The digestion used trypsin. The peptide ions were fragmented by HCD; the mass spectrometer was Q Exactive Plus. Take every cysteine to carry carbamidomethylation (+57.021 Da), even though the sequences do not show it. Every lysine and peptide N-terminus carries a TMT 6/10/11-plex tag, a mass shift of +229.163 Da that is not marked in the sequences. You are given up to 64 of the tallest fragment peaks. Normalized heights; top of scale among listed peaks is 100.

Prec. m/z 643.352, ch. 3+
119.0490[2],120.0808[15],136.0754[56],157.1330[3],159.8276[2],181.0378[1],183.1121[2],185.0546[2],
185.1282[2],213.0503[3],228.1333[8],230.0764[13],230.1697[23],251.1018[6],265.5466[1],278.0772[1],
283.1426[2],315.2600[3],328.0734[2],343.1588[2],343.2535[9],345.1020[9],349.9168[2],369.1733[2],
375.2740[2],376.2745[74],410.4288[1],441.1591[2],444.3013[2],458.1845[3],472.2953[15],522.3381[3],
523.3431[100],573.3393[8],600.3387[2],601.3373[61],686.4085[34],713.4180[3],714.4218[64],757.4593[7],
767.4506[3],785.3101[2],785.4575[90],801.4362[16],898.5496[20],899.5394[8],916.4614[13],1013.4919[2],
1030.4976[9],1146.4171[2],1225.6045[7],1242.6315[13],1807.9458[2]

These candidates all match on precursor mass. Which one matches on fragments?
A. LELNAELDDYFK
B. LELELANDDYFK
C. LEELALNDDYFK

C; LEELALNDDYFK. Ion matches (b and y): 8 for A, 11 for B and 13 for C.

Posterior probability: 99%
Annotation:
y1+ 376.2745
y2+ 523.3431
y3+ 686.4085
y4+ 801.4362
y5+ 916.4614
y6+ 1030.4976
b1+ 343.2535
b2+ 472.2953
b3+ 601.3373
b4+ 714.4218
b5+ 785.4575
b6+ 898.5496
b9+ 1242.6315
b5-H2O+ 767.4506
b9-NH3+ 1225.6045
a1+ 315.2600
a2+ 444.3013
a3+ 573.3393
a5+ 757.4593
internal-LA-CO 157.1330
internal-LA 185.1282
internal-LN 228.1333
internal-ND 230.0764
internal-LND 343.1588
internal-NDD 345.1020
internal-LNDD 458.1845
imm(F) 120.0808
imm(Y) 136.0754
tag ion 230.1697